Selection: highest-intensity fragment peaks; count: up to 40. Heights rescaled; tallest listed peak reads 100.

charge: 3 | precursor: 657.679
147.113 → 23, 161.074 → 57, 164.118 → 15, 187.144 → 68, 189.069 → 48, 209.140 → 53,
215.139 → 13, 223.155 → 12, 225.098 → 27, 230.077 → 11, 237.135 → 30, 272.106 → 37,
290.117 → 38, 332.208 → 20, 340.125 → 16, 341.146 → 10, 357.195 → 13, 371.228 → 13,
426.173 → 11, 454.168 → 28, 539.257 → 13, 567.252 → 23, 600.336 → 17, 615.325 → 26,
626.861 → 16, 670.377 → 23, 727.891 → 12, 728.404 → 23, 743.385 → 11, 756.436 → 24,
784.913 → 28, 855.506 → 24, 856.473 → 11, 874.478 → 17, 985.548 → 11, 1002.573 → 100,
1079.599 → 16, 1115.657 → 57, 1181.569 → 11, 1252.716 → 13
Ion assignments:
y(1): 147.11
a(2): 161.07
int(TL-CO): 187.14
b(2): 189.07
int(TL): 215.14
int(SH): 225.10
int(ND): 230.08
b(3)-H2O: 272.11
b(3): 290.12
int(DSH): 340.13
int(PDQ): 341.15
y(3)-NH3: 371.23
int(NDSH): 454.17
y(5): 600.34
y(10)++: 626.86
y(11)++: 670.38
y(12)++: 727.89
y(6): 756.44
y(13)++: 784.91
y(7): 855.51
y(8)-NH3: 985.55
y(8): 1002.57
y(9): 1115.66
y(10): 1252.72
Matches: {"GMTLNDSHIFVRPDQIK": "90%"}
Modified residues: none
Formula: C86H139N25O26S
Calculated mass: 1970.0044 Da
Share of listed intensity explained: 70%
Bond coverage: 12 of 16
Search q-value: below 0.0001
Protein: Threonine--tRNA ligase (thrS, P67584)
Position in protein: 380-396

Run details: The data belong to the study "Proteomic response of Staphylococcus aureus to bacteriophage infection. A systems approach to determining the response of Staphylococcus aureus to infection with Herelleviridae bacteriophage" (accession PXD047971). Source organism: Staphylococcus aureus. Conditions of this sample: strain: SA191REV (sequence type 239); material: cells; medium: LB. enzyme=trypsin. Instrument for these spectra: Q Exactive HF.